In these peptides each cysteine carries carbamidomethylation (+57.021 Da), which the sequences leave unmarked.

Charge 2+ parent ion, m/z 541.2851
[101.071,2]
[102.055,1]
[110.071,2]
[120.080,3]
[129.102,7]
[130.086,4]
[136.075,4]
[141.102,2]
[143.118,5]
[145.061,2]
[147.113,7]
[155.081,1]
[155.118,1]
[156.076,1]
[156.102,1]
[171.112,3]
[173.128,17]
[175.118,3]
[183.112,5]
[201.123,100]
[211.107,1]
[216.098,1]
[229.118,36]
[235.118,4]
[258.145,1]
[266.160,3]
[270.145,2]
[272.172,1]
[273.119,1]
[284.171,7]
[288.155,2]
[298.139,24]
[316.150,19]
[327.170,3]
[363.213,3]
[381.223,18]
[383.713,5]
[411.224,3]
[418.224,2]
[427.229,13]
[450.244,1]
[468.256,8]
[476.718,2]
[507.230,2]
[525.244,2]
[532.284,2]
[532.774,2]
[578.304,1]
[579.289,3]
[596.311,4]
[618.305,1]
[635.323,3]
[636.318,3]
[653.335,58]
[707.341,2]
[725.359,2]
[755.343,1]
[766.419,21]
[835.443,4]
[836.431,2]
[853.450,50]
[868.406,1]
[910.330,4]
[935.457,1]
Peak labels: y(1) = 147.113, y(2) = 284.171, y(3) = 381.223, y(4) = 468.256, y(5) = 596.311, y(6) = 653.335, y(6)(2+) = 327.170, y(7) = 766.419, y(7)(2+) = 383.713, y(8) = 853.450, y(8)(2+) = 427.229, b(2) = 229.118, b(3) = 316.150, b(9) = 935.457, y(1)-H2O = 129.102, y(1)-NH3 = 130.086, y(2)-H2O = 266.160, y(3)-H2O = 363.213, y(4)-H2O = 450.244, y(5)-H2O = 578.304, y(5)-NH3 = 579.289, y(6)-H2O = 635.323, y(8)-H2O = 835.443, y(8)-NH3 = 836.431, y(8)-H2O(2+) = 418.224, b(2)-H2O = 211.107, b(3)-H2O = 298.139, b(4)-H2O = 411.224, a(2) = 201.123, a(3) = 288.155, precursor-H2O(2+) = 532.284, precursor-NH3(2+) = 532.774, internal LG-CO = 143.118, internal LG = 171.112, internal QS = 216.098, internal PH = 235.118, internal SLG = 258.145, internal GQS = 273.119, imm Q = 101.071, imm H = 110.071
Peptide call: DLSLGQSPHK
Confidence: very high
Modified residues: none | Formula: C46H76N14O16 | Calculated monoisotopic mass: 1080.5564 Da | Mass error: -0.7 ppm | Intensity explained: 87% | Bond coverage: 8 of 9 | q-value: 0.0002 | Protein match: Patatin (AXG93_3943s1250, A0A176WD98) | Organism: Marchantia polymorpha

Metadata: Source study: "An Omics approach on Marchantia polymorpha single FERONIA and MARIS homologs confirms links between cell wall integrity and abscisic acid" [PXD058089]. The specimen is from Marchantia polymorpha. Experimental condition: run type: fraction series; material: thallus with rhizoids; pooled conditions: Tak-1, Tak-2, Mpfer-1, Mpmri-1; extract: strong cation exchange fractionation; fraction: SCX fraction 6. Digestion enzyme: trypsin. Spectra were acquired by HCD fragmentation; the instrument was Q Exactive Plus.